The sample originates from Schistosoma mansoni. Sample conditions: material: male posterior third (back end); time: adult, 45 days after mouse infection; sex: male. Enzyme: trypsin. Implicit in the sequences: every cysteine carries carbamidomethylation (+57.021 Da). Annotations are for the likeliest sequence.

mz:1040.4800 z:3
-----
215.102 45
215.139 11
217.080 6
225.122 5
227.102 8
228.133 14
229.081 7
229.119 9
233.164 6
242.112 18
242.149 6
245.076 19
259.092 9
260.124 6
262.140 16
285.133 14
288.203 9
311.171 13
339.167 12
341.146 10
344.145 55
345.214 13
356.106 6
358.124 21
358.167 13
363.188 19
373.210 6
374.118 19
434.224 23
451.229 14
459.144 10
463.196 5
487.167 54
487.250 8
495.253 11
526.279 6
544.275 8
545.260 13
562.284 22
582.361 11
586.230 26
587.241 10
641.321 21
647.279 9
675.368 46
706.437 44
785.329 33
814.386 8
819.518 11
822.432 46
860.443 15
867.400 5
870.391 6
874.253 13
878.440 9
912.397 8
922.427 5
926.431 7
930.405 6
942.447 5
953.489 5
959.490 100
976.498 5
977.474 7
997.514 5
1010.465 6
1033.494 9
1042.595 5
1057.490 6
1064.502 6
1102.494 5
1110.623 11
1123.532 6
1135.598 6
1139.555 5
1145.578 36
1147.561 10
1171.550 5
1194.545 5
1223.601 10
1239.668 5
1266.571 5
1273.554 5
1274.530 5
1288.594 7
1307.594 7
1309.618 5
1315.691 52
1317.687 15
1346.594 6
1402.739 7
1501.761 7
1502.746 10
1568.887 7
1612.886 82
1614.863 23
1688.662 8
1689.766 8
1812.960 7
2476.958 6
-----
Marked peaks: 262.140 is y2 +DK, 363.188 is y3 +T, 434.224 is y4 +A, 562.284 is y5 +Q, 675.368 is y6 +I, 822.432 is y7 +F, 959.490 is y8 +H, 1145.578 is y9 +W, 1315.691 is y11 +GL, 1501.761 is y13 +SV, 215.102 is b2 +DV, 344.145 is b3 +E, 814.386 is b7, 544.275 is y5-H2O, 545.260 is y5-NH3, 912.397 is b8-NH3, 1688.662 is b15-NH3, 526.279 is int(HFIQ)
Assignment: DVELDNKDNDDETDSVGLWHFIQATDK
Conf.: 90%
Modified residues: none; Molecular formula: C133H199N35O52; Calculated monoisotopic mass: 3118.4003 Da; Precursor error: +5.7 ppm; Matched intensity: 36%; Bonds covered: 13 of 26; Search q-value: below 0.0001; Protein match: dTMP kinase (G4VDI4); Position in protein: 176-202; Precursor neutral mass: 3118.418 Da; Residues whose order the peaks leave open: D1-V2, L4-K7, D8-D14, S15-V16, G17-L18, D26-K27